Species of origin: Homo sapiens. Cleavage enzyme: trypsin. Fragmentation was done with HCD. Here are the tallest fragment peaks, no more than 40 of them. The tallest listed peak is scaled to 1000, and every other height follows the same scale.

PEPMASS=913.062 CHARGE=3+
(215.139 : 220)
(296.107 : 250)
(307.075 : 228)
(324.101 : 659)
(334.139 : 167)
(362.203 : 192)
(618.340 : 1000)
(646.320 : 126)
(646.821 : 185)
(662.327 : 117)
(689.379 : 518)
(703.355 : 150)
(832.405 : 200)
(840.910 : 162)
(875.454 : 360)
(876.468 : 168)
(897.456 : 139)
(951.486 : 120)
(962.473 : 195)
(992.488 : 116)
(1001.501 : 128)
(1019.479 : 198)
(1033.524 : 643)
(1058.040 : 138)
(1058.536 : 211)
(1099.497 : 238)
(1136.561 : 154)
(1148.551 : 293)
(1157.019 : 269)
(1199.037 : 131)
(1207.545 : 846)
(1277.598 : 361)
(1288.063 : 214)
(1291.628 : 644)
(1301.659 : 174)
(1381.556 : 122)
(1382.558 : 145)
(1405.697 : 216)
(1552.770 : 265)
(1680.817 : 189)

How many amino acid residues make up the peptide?
The peptide is 22 residues long.

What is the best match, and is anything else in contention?
YC(cam)TDC(cam)DEIQFKEDGTWAPMRSK
Chance of being right: 0.99

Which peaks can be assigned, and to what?
mz,ion
296.107,a(2)
324.101,b(2)
618.340,y(5)
689.379,y(6)
703.355,y(12)++
832.405,y(14)-NH3++
840.910,y(14)++
875.454,y(7)
897.456,y(15)++
1019.479,y(17)++
1033.524,y(9)
1099.497,y(18)++
1148.551,y(10)
1157.019,y(19)++
1199.037,y(20)-NH3++
1207.545,y(20)++
1277.598,y(11)
1405.697,y(12)
1552.770,y(13)
1680.817,y(14)

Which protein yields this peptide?
E3 SUMO-protein ligase PIAS1 (PIAS1, O75925), residues 398 to 419.